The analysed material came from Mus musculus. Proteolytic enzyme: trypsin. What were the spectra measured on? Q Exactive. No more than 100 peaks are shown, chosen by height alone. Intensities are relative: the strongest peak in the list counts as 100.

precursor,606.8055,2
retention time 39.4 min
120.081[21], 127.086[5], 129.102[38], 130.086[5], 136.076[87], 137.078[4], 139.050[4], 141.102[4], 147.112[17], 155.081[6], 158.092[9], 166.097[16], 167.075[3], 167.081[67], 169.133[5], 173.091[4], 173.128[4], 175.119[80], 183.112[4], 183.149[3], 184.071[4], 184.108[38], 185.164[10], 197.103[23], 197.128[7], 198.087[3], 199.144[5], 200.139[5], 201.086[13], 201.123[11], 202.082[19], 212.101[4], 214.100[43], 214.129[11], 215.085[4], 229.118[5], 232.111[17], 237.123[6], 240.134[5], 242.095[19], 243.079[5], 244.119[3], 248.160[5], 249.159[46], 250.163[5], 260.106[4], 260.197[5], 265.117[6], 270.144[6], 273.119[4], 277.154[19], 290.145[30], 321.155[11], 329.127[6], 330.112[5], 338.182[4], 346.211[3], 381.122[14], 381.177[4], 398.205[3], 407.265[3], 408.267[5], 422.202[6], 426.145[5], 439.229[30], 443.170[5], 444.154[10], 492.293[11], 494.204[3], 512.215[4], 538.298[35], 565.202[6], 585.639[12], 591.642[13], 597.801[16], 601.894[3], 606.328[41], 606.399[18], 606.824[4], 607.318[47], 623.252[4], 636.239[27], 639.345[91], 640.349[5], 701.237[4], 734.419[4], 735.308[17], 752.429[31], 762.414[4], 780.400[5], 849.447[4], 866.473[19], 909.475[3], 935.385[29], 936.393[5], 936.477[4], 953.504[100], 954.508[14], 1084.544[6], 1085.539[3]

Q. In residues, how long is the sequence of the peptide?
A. Length: 10 residues.

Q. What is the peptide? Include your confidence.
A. {"QMSNITVTYR": 0.99}

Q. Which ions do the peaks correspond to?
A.
y1	175.119
y2	338.182
y3	439.229
y4	538.298
y5	639.345
y6	752.429
y7	866.473
y8	953.504
y9	1084.544
b2	260.106
y1-17	158.092
y2-17	321.155
y3-17	422.202
y6-18	734.419
y7-17	849.447
y8-17	936.477
b2-18	242.095
b2-17	243.079
b3-18	329.127
b3-17	330.112
b4-18	443.170
b4-17	444.154
a2	232.111
parent-18^2	597.801
internal TV-28	173.128
internal TV-18	183.112
internal SN-18	184.071
internal TV	201.123
internal SN	202.082
internal TY-28	237.123
internal TY	265.117
Y immonium	136.076
Y immonium+i	137.078
y5+i	640.349
y8+i	954.508
y9+i	1085.539

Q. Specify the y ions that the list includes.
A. y1, y2, y3, y4, y5, y6, y7, y8 and y9.

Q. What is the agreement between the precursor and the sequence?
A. -0.3 ppm, based on a calculated m/z of 606.8057.